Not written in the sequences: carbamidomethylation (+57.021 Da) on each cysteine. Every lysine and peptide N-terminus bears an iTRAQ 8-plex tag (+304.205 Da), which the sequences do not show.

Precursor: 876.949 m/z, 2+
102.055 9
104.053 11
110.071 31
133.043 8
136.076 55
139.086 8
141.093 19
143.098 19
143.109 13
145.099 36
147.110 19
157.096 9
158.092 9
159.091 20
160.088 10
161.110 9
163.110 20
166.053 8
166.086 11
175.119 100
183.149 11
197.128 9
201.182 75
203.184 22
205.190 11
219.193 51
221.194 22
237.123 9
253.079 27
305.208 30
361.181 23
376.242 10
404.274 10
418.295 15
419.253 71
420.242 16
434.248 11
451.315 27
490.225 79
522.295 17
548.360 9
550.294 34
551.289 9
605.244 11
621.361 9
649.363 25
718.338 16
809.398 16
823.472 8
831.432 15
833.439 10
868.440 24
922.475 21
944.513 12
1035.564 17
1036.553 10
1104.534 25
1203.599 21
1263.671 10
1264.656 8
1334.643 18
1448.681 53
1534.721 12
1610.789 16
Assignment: NMVCLIIDEADR - 99%
Chemical formula: C66[13C]7H125N20[15N]O24S2 | Explained intensity: 44% | Source protein: ATP-dependent RNA helicase (C7M84_003182, A0A3R7MJ74) | Organism: Penaeus vannamei
Interpreted peaks: {"E immonium": 102.06, "M immonium": 104.05, "C(cam) immonium": 133.04, "y_1-NH3": 158.09, "y_1": 175.12, "y_3": 361.18, "b_1": 419.25, "y_4": 490.23, "a_2": 522.30, "b_2": 550.29, "y_5": 605.24, "a_3": 621.36, "b_3": 649.36, "y_6": 718.34, "b_4": 809.40, "y_7": 831.43, "precursor-NH3(2+)": 868.44, "b_5": 922.48, "y_8": 944.51, "b_6": 1035.56, "y_9": 1104.53, "y_10": 1203.60, "b_8": 1263.67, "y_11": 1334.64}

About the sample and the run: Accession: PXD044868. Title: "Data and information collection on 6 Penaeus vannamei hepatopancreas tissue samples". The sample material stems from Penaeus vannamei. Sample conditions: material: hepatopancreas; treatment: white spot syndrome virus infection; time: 12 h post infection. The proteins had been digested by trypsin. Which instrument? Q Exactive HF.